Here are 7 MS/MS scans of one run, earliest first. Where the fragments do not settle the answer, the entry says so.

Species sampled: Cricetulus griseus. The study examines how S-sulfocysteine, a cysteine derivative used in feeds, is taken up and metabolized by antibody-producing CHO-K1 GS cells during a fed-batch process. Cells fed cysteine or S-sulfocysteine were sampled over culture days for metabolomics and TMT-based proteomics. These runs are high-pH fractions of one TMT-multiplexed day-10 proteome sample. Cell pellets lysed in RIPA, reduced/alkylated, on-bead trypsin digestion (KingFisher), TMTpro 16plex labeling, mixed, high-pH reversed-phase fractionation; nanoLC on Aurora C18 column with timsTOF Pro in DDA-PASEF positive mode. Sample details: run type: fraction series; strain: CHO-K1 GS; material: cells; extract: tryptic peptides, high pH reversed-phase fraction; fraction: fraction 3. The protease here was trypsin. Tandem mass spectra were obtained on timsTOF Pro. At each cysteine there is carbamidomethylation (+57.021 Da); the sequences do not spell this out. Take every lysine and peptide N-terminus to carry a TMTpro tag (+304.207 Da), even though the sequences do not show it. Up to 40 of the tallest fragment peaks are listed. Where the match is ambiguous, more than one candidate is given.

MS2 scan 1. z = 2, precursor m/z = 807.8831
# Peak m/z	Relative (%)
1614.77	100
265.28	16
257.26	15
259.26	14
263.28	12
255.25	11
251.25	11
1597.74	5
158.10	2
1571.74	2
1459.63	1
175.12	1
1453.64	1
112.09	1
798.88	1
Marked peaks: [(158.10, "y1-17"), (175.12, "y1"), (798.88, "prec-18^2+"), (1614.77, "prec")]
Peptide call: ITCSANQNSCR
Estimated confidence: 0.60

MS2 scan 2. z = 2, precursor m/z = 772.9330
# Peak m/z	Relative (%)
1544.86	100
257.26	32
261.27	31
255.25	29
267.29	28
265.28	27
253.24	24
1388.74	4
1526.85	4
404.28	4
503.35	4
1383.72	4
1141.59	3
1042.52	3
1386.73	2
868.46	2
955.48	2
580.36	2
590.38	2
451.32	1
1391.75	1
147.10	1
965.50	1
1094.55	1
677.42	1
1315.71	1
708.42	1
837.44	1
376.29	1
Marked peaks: [(376.29, "a1"), (404.28, "b1"), (451.32, "y1"), (503.35, "b2"), (580.36, "y2"), (590.38, "b3"), (677.42, "b4"), (708.42, "y3"), (837.44, "b5"), (868.46, "y4"), (955.48, "y5"), (965.50, "b6"), (1042.52, "y6"), (1094.55, "b7"), (1141.59, "y7"), (1544.86, "prec")]
Peptide call: VVSSCQEK
Estimated confidence: 0.90
Error: -0.7 ppm
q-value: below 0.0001

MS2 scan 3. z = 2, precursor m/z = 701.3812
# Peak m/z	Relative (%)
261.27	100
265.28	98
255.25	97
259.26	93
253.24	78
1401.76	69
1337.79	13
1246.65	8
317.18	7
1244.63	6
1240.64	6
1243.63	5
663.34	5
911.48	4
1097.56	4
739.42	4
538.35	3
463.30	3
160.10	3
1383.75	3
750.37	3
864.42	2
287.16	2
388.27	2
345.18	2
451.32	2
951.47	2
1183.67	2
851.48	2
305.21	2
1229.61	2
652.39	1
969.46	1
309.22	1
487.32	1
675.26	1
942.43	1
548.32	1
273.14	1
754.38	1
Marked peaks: [(451.32, "y1"), (463.30, "a1"), (538.35, "y2"), (548.32, "b2"), (652.39, "y3"), (663.34, "b3"), (739.42, "y4"), (750.37, "b4"), (864.42, "b5"), (911.48, "y6"), (1401.76, "prec")]
Peptide call: WGDSNSK
Estimated confidence: 0.90
Error: -4.8 ppm
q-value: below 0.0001

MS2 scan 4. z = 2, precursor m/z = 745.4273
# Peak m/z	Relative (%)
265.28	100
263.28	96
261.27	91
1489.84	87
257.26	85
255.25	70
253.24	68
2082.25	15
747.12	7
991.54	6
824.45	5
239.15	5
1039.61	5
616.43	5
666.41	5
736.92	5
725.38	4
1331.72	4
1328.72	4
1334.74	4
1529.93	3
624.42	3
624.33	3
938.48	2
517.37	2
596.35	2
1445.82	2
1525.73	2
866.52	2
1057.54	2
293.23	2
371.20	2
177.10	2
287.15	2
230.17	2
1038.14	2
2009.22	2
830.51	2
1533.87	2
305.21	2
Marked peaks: [(305.21, "whole tag"), (624.33, "b3"), (666.41, "y3"), (725.38, "b4"), (736.92, "prec-17^2+"), (824.45, "b5"), (866.52, "y5"), (938.48, "b6"), (1489.84, "prec")]
Peptide call: DGFTVNTK
Estimated confidence: 0.90
Error: -2.2 ppm
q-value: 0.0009

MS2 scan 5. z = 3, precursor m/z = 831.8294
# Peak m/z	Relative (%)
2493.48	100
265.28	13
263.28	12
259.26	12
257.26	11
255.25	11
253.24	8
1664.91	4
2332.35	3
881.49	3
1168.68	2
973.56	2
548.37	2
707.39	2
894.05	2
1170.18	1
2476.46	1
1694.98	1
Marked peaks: [(548.37, "y2"), (707.39, "b4"), (894.05, "y10^2+"), (973.56, "b12^2+"), (2493.48, "prec")]
Peptide call: EATTPPIIQEEKPK
Estimated confidence: 0.60

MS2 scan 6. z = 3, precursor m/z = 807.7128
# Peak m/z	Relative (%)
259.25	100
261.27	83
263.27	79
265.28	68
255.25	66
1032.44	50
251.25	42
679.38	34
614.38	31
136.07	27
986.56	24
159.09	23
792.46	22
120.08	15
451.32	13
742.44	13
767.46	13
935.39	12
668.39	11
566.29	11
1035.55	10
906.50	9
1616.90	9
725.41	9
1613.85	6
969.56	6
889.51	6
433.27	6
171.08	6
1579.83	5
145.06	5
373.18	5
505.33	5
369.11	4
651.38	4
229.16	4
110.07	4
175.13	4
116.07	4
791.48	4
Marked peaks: [(136.07, "imm. Y"), (159.09, "imm. W"), (505.33, "b2"), (668.39, "b3"), (767.46, "b4"), (935.39, "y7"), (1032.44, "y8")]
Peptide call: LSYVYDWSAPPSQCCQR
Estimated confidence: 0.90
Error: -2.0 ppm
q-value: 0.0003
Probable co-eluting peptide: TCLLNETGDEPFQYK (3+), giving y1 451.32, b2 566.29, y2 614.38, b3 679.38, y3 742.44, b4 792.46, y4 889.51, b5 906.50, y5 986.56, b6 1035.55

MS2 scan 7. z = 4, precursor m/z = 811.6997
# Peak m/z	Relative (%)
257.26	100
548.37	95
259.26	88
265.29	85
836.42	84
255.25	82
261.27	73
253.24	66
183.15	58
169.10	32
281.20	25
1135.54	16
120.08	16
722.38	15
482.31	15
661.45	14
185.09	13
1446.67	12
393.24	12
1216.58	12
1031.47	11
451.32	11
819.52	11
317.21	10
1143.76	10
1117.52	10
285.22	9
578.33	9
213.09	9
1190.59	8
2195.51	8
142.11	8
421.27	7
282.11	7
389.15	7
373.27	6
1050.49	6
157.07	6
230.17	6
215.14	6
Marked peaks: [(451.32, "y1"), (548.37, "y2"), (578.33, "b2"), (661.45, "y3"), (722.38, "b4"), (819.52, "y5"), (836.42, "b5"), (1031.47, "b7-17"), (1117.52, "b8-18"), (1135.54, "b8"), (1216.58, "b9-18"), (1446.67, "b11-18")]
Peptide call: LCSGNPDSVETLEQPAVPILSALPK
Estimated confidence: 0.90
Error: -0.6 ppm
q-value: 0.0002